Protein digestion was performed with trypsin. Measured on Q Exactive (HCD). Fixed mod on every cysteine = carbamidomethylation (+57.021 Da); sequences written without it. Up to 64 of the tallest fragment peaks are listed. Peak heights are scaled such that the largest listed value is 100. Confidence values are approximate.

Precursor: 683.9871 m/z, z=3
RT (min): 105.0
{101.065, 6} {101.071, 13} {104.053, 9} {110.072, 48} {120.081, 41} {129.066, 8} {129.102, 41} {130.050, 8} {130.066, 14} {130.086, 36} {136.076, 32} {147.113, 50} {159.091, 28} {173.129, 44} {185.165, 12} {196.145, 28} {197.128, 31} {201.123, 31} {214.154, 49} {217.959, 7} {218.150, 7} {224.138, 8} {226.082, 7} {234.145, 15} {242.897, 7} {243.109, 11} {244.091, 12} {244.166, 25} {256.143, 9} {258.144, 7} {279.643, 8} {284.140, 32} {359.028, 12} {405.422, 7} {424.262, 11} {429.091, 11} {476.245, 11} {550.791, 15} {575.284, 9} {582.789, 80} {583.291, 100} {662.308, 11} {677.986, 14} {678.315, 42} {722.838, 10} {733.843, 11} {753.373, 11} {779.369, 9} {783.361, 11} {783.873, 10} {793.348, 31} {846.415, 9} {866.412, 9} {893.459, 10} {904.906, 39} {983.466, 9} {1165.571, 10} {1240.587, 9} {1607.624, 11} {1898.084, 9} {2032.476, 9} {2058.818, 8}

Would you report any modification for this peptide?
Negative.

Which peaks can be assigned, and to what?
[(147.113, "y1 +K"), (234.145, "y2 +S"), (476.245, "y4 +NQ"), (662.308, "y6 +AD"), (793.348, "y7 +M"), (783.361, "y13++"), (904.906, "y15++ +NE"), (129.102, "y1-H2O"), (130.086, "y1-NH3"), (224.138, "b2-H2O"), (983.466, "b8-NH3"), (1240.587, "b10-NH3"), (101.071, "a1"), (214.154, "a2"), (677.986, "precursor-H2O+++"), (678.315, "precursor-NH3+++"), (104.053, "imm M"), (159.091, "imm W")]

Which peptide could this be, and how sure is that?
QINEVMREWAMADNQSK (0.99)

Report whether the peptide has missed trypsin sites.
1 in total, after R7.

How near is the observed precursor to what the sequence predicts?
Referenced to the computed m/z of 683.9875, the error is -0.6 ppm.

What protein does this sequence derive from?
Amyloid beta precursor like protein 1 (APLP1, I2CTB2), residues 326 to 342 (shared; other genes: 1).